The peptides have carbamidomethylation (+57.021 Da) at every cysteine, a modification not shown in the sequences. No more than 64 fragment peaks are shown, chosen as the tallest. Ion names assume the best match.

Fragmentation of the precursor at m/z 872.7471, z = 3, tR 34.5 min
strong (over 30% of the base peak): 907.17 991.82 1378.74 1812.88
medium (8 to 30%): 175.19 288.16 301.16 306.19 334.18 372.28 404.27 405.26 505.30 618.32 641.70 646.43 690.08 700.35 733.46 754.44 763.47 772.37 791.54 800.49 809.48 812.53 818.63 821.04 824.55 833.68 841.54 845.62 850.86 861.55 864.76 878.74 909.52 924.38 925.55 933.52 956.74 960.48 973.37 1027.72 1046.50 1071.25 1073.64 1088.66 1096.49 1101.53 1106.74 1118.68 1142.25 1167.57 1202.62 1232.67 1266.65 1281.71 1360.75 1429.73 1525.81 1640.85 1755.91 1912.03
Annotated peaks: 404.27 y4, 505.30 y5, 618.32 y6, 733.46 y7, 861.55 y8, 1118.68 y10, 1281.71 y11, 1378.74 y12, 690.08 y12^2+, 1525.81 y13, 763.47 y13^2+, 1640.85 y14, 821.04 y14^2+, 1812.88 y16, 907.17 y16^2+, 1912.03 y17, 956.74 y17^2+, 991.82 y18^2+, 1027.72 y19^2+, 1071.25 y20^2+, 1106.74 y21^2+, 1142.25 y22^2+, 334.18 b2, 405.26 b3, 1101.53 y10-NH3, 1360.75 y12-H2O, 754.44 y13-H2O^2+, 933.52 b17-H2O^2+, 306.19 a2, 878.74 y15^2+ or b16^2+, 1755.91 y15 or b16
Putative peptide: FWAASAAVGDDFPYQEKDLTAGEK (99%)
Modifications: none; Formula: C119H170N28O39; Calculated monoisotopic mass: 2615.2180 Da; Bonds covered: 17 of 23; Precursor neutral mass: 2615.219 Da; Order taken from the database: F1-W2, G9-D10, Q15-E16, A21-K24

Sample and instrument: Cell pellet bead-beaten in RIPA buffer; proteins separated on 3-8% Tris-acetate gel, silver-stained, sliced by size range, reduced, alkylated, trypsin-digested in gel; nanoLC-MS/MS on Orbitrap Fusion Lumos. The sample: run type: fraction series; organism: Candidatus Nanohaloarchaeum antarcticus with Halorubrum lacusprofundi (enrichment co-culture); material: cells (whole cell protein extract); extract: SDS-PAGE gel slice, in-gel trypsin digest; fraction: gel slice 95-175 kDa. For digestion, trypsin was used. For these measurements the instrument was Orbitrap Fusion Lumos. Fragments were measured at unit resolution, so match them within 0.5 m/z.